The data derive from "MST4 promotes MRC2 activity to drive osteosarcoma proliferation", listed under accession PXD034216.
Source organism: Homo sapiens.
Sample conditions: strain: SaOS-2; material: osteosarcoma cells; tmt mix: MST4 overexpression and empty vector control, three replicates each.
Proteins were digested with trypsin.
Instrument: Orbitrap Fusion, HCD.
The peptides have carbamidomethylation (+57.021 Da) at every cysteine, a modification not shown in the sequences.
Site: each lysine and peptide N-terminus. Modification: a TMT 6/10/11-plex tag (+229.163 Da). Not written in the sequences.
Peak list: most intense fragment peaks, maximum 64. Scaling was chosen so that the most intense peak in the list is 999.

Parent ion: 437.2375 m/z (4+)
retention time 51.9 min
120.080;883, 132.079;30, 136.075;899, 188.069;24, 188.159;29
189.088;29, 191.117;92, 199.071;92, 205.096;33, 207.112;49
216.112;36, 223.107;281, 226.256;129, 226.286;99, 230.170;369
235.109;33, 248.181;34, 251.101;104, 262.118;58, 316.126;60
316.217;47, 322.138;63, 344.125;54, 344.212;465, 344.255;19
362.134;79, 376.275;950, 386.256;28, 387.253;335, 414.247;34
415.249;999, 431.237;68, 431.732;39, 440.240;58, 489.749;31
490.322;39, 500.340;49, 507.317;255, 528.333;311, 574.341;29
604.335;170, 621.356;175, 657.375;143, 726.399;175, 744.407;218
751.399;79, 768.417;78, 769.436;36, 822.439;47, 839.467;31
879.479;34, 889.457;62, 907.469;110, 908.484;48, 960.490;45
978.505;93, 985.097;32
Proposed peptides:
1) NALESYAFNMK [99%]
Calculated monoisotopic mass: 1744.9224 Da; Share of listed intensity explained: 85%; Bonds covered: 10 of 10; Observed mass: 1744.921 Da
Peak identities:
imm. F	120.080
imm. Y	136.075
internal-YA-CO	207.112
internal-SY-CO	223.107
cleaved tag	230.170
internal-YA	235.109
internal-SY	251.101
internal-FN	262.118
a(1)	316.217
internal-SYA	322.138
b(1)	344.212
y(1)	376.275
a(2)	387.253
b(2)	415.249
a(3)	500.340
y(2)	507.317
b(3)	528.333
y(3)-NH3	604.335
y(3)	621.356
b(4)	657.375
b(5)-H2O	726.399
b(5)	744.407
y(4)-NH3	751.399
y(5)-NH3	822.439
y(5)	839.467
a(6)	879.479
b(6)-H2O	889.457
b(6)	907.469
b(7)-H2O	960.490
b(7)	978.505